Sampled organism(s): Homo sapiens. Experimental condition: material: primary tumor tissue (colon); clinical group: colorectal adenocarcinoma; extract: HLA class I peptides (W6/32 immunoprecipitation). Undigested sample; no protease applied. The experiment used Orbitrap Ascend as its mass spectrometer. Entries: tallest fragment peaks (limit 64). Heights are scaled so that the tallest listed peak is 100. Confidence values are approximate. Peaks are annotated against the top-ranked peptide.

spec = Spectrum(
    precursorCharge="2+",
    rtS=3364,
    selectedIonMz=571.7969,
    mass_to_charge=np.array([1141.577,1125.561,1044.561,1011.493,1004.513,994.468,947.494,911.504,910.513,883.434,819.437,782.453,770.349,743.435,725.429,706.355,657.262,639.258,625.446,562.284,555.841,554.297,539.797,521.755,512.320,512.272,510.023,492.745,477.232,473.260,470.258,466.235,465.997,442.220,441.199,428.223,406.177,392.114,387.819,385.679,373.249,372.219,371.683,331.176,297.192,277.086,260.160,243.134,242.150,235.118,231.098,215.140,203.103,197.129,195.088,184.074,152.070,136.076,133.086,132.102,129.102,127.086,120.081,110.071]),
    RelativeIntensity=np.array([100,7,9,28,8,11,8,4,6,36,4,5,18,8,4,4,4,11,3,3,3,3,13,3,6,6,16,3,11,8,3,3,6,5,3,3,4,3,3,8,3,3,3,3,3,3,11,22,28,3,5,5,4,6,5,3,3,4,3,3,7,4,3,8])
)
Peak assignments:
132.102 y1+ +L
260.160 y2+ +Q
277.086 b2+ +M[Oxidation]E
392.114 b3+ +D
657.262 b5+ +KH
770.349 b6+ +I
385.679 b6++
883.434 b7+ +I
442.220 b7++
1011.493 b8+ +Q
242.150 y2-H2O+
243.134 y2-NH3+
639.258 b5-H2O+
706.355 b6-CH4SO+
819.437 b7-CH4SO+
947.494 b8-CH4SO+
994.468 b8-NH3+
539.797 prec-CH4SO++
110.071 H immonium
Ranking: {"M[Oxidation]EDKHIIQL": "99%"}
PTMs: oxidation on M1
Chemical formula: C49H83N13O16S
Mass error: -0.8 ppm
Matched intensity: 42%
Backbone bonds with an ion: 6 of 8
Stretches of unproven order: M1-E2, K4-H5